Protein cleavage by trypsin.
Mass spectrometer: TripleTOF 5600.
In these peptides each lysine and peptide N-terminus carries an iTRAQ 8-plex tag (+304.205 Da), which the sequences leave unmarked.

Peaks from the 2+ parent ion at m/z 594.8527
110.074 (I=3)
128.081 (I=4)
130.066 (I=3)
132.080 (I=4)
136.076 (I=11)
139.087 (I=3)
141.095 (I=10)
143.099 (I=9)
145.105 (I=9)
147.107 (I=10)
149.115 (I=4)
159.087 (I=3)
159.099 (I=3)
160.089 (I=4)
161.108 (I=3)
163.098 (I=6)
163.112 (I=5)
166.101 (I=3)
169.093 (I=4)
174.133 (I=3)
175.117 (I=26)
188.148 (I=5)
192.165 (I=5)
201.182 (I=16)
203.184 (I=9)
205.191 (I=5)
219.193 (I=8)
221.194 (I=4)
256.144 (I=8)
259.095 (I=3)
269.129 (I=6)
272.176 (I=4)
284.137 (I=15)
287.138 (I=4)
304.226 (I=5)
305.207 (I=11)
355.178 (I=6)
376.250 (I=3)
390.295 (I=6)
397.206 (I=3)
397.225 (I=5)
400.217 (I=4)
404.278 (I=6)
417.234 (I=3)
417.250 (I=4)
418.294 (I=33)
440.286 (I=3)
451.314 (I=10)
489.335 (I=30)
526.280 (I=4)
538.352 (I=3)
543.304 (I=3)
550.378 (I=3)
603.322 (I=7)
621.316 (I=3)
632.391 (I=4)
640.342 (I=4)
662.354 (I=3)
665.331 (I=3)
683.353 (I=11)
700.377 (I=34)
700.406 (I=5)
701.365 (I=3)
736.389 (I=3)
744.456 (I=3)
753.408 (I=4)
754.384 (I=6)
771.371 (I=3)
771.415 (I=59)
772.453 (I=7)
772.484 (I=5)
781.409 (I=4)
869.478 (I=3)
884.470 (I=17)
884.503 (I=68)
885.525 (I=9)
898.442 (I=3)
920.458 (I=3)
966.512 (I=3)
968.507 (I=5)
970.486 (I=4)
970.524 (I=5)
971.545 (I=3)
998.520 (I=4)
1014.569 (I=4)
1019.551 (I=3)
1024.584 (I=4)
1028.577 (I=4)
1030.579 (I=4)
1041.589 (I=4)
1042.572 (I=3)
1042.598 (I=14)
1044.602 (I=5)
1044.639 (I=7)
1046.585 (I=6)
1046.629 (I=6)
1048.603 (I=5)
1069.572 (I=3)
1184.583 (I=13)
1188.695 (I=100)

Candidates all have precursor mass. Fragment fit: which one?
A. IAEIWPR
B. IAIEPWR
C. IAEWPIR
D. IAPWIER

Candidate D, IAPWIER.

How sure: very strong, 98%
Ions assigned: 175.12: y1 +R; 417.25: y3 +IE; 603.32: y4 +W; 700.38: y5 +P; 771.42: y6 +A; 418.29: b1 +I; 489.34: b2 +A; 772.45: b4 +PW; 287.14: y2-17; 400.22: y3-17; 683.35: y5-17; 753.41: y6-18; 754.38: y6-17; 390.30: a1; 1188.70: p; 355.18: internal APW; 397.23: internal PWI